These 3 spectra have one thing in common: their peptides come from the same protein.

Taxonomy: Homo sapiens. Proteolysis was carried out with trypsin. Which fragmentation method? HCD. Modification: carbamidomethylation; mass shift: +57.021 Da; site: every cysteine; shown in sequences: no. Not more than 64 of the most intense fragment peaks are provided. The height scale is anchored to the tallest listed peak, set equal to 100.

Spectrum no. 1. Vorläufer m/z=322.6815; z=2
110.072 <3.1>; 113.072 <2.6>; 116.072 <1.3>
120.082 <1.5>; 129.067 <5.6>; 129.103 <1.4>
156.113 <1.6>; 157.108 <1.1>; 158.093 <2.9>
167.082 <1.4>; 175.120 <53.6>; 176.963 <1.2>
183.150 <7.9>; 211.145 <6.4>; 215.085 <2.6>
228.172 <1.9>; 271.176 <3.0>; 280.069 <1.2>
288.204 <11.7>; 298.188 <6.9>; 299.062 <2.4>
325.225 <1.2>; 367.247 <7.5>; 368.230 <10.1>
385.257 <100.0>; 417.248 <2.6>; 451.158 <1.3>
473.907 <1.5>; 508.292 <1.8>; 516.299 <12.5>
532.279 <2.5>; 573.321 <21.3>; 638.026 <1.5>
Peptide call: AGMPLR
Probability correct: 0.99
Fragment matches: 129.067 b2, 157.108 y1-H2O, 158.093 y1-NH3, 175.120 y1, 183.150 int. PL-CO, 211.145 int. PL, 271.176 y2-NH3, 288.204 y2, 367.247 y3-H2O, 368.230 y3-NH3, 385.257 y3, 516.299 y4, 573.321 y5

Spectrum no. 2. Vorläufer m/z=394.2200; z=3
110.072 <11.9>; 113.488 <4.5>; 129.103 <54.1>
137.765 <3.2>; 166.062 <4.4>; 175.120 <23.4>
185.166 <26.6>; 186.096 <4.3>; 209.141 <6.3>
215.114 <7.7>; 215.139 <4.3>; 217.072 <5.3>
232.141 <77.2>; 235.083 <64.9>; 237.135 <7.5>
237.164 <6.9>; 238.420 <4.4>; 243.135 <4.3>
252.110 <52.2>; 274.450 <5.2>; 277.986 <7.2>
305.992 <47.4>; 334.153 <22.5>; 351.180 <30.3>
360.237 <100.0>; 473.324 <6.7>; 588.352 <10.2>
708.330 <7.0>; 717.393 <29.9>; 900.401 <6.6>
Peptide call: NHVIEDIKGR
Probability correct: 0.99
Fragment matches: 110.072 imm. H, 175.120 y1, 209.141 int. HV-CO, 215.114 y2-NH3, 215.139 int. IE-CO, 232.141 y2, 235.083 b2-NH3, 237.135 int. HV, 237.164 y4²⁺, 243.135 int. IE, 252.110 b2, 334.153 b3-NH3, 351.180 b3, 360.237 y3, 473.324 y4, 588.352 y5, 708.330 b6, 717.393 y6

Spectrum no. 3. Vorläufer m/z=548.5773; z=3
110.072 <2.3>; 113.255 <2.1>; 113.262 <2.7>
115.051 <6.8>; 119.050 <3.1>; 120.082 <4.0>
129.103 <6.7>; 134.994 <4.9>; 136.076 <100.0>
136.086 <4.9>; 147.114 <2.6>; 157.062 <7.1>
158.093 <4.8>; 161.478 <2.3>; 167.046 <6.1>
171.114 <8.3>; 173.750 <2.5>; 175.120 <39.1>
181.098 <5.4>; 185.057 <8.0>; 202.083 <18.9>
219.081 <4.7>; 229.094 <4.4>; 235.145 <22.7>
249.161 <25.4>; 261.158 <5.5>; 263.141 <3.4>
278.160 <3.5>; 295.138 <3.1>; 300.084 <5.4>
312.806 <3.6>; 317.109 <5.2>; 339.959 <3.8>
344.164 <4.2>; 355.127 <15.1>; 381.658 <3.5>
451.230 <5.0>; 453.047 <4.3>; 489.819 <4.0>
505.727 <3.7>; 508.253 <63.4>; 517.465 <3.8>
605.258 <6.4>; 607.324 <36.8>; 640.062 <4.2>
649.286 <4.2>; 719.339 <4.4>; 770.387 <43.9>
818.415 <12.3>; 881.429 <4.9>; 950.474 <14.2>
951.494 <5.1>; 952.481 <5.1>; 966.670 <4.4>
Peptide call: SNDMNNPTYVGFER
Probability correct: 0.99
Fragment matches: 120.082 imm. F, 136.076 imm. Y, 158.093 y1-NH3, 175.120 y1, 185.057 b2-NH3, 202.083 b2, 229.094 int. NN, 235.145 int. YV-CO, 263.141 int. YV, 300.084 b3-NH3, 317.109 b3, 451.230 y3, 508.253 y4, 607.324 y5, 770.387 y6, 950.474 y8-H2O

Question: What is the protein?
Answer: DEP domain-containing protein 1A (DEPDC1, Q5TB30).

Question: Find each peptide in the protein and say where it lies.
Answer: AGMPLR (26-31), NHVIEDIKGR (82-91), SNDMNNPTYVGFER (260-273).

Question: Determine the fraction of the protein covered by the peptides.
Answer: 4% of the protein: 30 of 811 residues.